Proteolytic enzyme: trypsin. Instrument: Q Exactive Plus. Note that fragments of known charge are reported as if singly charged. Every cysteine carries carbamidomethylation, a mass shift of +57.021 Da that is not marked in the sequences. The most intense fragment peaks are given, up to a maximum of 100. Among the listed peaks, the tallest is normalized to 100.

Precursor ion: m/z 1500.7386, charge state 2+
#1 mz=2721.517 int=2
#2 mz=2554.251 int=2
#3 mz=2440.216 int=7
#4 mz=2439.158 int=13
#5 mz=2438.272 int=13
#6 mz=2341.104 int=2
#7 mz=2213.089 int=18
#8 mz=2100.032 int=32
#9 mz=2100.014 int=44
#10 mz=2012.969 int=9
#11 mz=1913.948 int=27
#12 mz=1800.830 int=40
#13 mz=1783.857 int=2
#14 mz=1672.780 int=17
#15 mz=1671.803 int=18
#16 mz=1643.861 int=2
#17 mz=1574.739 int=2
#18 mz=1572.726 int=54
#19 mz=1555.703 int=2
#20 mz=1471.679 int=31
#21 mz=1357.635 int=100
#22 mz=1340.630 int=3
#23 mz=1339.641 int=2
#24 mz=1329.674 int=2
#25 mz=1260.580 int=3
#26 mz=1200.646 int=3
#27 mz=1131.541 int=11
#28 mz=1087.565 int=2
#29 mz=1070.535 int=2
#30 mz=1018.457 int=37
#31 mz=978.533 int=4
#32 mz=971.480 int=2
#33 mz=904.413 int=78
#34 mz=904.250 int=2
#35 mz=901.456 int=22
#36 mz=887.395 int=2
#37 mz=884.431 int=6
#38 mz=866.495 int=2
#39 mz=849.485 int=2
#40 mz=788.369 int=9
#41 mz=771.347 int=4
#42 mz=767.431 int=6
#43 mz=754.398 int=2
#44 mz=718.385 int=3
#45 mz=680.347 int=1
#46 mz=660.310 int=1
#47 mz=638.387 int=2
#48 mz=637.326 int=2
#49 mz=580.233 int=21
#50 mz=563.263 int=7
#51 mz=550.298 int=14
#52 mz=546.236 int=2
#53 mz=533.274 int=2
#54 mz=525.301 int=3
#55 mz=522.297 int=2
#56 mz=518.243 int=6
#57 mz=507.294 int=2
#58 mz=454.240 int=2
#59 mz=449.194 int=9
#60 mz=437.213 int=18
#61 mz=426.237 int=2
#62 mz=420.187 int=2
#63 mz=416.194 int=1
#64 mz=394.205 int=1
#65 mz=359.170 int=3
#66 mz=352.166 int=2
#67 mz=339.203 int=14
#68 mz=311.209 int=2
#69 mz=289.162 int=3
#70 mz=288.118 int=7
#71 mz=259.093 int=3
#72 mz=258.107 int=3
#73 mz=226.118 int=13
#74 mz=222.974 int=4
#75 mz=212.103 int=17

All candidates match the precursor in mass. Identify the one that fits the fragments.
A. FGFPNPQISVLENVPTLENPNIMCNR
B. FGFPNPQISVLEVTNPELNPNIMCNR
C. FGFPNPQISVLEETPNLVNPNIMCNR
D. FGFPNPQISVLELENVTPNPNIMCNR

The answer is FGFPNPQISVLEVTNPELNPNIMCNR, option B. For the b and y ions, the match counts are 20 for A, 25 for B, 19 for C and 19 for D.

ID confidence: 0.99
Annotated peaks: {"289.162": "y2+", "449.194": "y3+", "580.233": "y4+", "904.413": "y7+", "1018.457": "y8+", "1131.541": "y9+", "1260.580": "y10+", "1357.635": "y11+", "1471.679": "y12+", "1572.726": "y13+", "1671.803": "y14+", "1800.830": "y15+", "1913.948": "y16+", "2012.969": "y17+", "2100.014": "y18+", "2213.089": "y19+", "352.166": "b3+", "563.263": "b5+", "660.310": "b6+", "788.369": "b7+", "901.456": "b8+", "1087.565": "b10+", "1200.646": "b11+", "1329.674": "b12+", "1643.861": "b15+", "887.395": "y7-NH3+", "1339.641": "y11-H2O+", "1340.630": "y11-NH3+", "1555.703": "y13-NH3+", "546.236": "b5-NH3+", "771.347": "b7-NH3+", "884.431": "b8-NH3+", "971.480": "b9-NH3+", "1070.535": "b10-NH3+", "212.103": "PN internal", "226.118": "PQ internal", "339.203": "PQI internal", "359.170": "FPN internal", "416.194": "GFPN internal", "426.237": "PQIS internal", "437.213": "PNPQ internal", "525.301": "PQISV internal", "550.298": "PNPQI internal", "637.326": "PNPQIS internal", "638.387": "PQISVL internal"}